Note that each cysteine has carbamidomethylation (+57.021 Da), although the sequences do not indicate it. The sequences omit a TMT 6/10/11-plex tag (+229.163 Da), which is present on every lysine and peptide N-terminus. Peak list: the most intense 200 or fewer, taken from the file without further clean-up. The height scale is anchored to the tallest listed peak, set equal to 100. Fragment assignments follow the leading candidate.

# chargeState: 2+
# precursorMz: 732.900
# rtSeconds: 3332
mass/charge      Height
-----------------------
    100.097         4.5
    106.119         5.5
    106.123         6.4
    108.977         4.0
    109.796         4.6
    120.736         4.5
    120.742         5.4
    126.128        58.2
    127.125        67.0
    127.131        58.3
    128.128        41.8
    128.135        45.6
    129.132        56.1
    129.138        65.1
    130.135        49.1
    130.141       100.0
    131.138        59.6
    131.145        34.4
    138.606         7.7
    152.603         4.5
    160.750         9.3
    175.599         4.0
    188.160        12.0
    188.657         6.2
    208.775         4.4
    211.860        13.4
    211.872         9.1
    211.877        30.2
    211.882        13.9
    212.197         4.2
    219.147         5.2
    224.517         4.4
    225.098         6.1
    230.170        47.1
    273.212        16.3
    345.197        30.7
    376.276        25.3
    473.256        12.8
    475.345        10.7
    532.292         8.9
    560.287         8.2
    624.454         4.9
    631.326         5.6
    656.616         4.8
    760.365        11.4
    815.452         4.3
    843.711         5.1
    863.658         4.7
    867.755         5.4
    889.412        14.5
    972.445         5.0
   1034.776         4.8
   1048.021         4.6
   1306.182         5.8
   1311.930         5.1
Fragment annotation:
376.276: y1 +K
475.345: y2 +V
345.197: b1 +D
473.256: b2 +Q
560.287: b3 +S
631.326: b4 +A
760.365: b5 +E
889.412: b6 +E
972.445: b7-H2O
532.292: a3
230.170: whole tag
126.128: tag reporter
127.125: tag reporter
127.131: tag reporter
128.128: tag reporter
128.135: tag reporter
129.132: tag reporter
129.138: tag reporter
130.135: tag reporter
130.141: tag reporter
131.138: tag reporter
131.145: tag reporter
Peptide call: DQSAEETVK [0.99]
Modifications: only the fixed ones
Elemental formula: C56[13C]8H107N13[15N]2O23
Calculated monoisotopic mass: 1463.7873 Da
Backbone bonds with an ion: 8 of 8
Protein's organism: Drosophila melanogaster
Measured neutral mass: 1463.785 Da
Residues the ladder does not order: none

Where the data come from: The analysed material came from Drosophila melanogaster. For digestion, trypsin was used. MS2 fragmentation method: HCD.